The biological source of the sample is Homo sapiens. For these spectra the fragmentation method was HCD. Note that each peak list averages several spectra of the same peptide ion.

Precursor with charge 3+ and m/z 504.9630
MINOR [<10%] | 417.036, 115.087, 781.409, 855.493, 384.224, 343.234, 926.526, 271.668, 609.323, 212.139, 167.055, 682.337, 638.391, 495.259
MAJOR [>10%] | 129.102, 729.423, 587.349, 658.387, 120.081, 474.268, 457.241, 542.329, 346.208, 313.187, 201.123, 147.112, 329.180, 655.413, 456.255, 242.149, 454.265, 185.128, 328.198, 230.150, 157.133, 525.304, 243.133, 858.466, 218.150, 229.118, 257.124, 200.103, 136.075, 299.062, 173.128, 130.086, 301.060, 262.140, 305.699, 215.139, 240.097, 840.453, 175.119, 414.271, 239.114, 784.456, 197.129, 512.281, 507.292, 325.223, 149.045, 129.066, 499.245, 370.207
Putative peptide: TKLAQLEAALQQAK
Estimated confidence: 99%
Other contenders: none
Modifications: none
Matched intensity: 76%
Bonds covered: 12 of 13
Protein: Keratin, type II cytoskeletal 80 (KRT80, Q6KB66)
Location: 343-356
Protein's organism: Homo sapiens
Order not shown by the fragments: T1-K2
Marked peaks:
147.11 y(1)
218.15 y(2)
346.21 y(3)
474.27 y(4)
587.35 y(5)
658.39 y(6)
729.42 y(7)
858.47 y(8)
230.15 b(2)
343.23 b(3)
414.27 b(4)
542.33 b(5)
271.67 b(5)²⁺
655.41 b(6)
784.46 b(7)
855.49 b(8)
926.53 b(9)
129.10 y(1)-H2O
130.09 y(1)-NH3
201.12 y(2)-NH3
328.20 y(3)-H2O
329.18 y(3)-NH3
456.26 y(4)-H2O
457.24 y(4)-NH3
840.45 y(8)-H2O
212.14 b(2)-H2O
325.22 b(3)-H2O
525.30 b(5)-NH3
638.39 b(6)-NH3
157.13 internal LA-CO
185.13 internal LA
200.10 internal AQ
215.14 internal LE-CO
242.15 internal QL
243.13 internal LE
257.12 internal QQ
313.19 internal LAQ
370.21 internal LQQ
384.22 internal AALQ